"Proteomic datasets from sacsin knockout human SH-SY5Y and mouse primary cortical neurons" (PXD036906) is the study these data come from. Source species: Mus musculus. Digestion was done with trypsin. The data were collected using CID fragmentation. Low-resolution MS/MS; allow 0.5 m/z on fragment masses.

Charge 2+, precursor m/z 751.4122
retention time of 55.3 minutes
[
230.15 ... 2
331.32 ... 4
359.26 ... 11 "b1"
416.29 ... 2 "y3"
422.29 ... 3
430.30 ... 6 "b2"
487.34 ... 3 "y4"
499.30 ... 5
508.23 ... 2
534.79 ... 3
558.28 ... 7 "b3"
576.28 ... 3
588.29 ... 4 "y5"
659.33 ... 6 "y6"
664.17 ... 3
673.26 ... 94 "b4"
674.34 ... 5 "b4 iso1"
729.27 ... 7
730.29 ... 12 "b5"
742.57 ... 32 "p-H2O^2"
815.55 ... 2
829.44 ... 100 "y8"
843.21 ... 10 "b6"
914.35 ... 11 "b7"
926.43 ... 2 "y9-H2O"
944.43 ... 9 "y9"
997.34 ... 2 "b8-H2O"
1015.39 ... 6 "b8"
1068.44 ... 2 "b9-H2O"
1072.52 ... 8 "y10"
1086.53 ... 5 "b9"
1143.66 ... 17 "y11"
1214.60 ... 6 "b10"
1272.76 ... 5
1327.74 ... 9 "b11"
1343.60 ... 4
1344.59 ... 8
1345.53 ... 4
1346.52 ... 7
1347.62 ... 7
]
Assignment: [TMT6plex]-EAQDGLATAQLR
ID confidence: 0.99
PTMs: a TMT 6/10/11-plex tag on the N-terminus
Formula: C60[13C]4H109N18[15N]O22
Theoretical neutral mass: 1500.8099 Da
Bond coverage: 11 of 11
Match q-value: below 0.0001
Neutral mass: 1500.810 Da
Order taken from the database: none